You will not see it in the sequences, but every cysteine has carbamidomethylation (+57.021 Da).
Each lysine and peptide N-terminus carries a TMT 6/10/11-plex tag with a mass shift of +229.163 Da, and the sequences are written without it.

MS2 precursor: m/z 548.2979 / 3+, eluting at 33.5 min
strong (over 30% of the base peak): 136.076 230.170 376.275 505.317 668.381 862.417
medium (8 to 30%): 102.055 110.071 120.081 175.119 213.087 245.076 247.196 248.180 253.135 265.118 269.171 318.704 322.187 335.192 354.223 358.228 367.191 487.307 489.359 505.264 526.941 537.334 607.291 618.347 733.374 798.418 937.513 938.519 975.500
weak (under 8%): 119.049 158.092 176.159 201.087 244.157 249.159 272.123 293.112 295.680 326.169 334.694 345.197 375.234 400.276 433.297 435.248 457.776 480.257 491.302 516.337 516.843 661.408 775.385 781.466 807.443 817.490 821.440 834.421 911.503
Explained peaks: 102.055 -> immonium E; 136.076 -> immonium Y; 230.170 -> cleaved tag; 244.157 -> y2-H2O 2+; 245.076 -> DE internal; 265.118 -> YE-CO internal; 293.112 -> YE internal; 334.694 -> y3 2+; 358.228 -> b1; 376.275 -> y1; 487.307 -> y2-H2O; 505.264 -> b2; 505.317 -> y2; 618.347 -> b3; 668.381 -> y3; 733.374 -> b4; 781.466 -> y4; 798.418 -> b5-CH4SO; 834.421 -> a5; 862.417 -> b5; 911.503 -> b6-CH4SO; 975.500 -> b6
Proposed peptide: QM(+15.99)LDELYEK, probability 99%
PTMs: oxidation on M2; Elemental formula: C67[13C]8H121N13[15N]2O23S; Precursor error: +1.8 ppm; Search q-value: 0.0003; Residues whose order the peaks leave open: none

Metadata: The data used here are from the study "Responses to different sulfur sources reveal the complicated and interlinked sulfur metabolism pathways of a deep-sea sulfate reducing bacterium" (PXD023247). Species of origin: Oceanidesulfovibrio marinus. Sample details: run type: fraction series; strain: CS1; material: cells. Proteolytic enzyme: trypsin. How were the spectra acquired? On Q Exactive Plus, using HCD.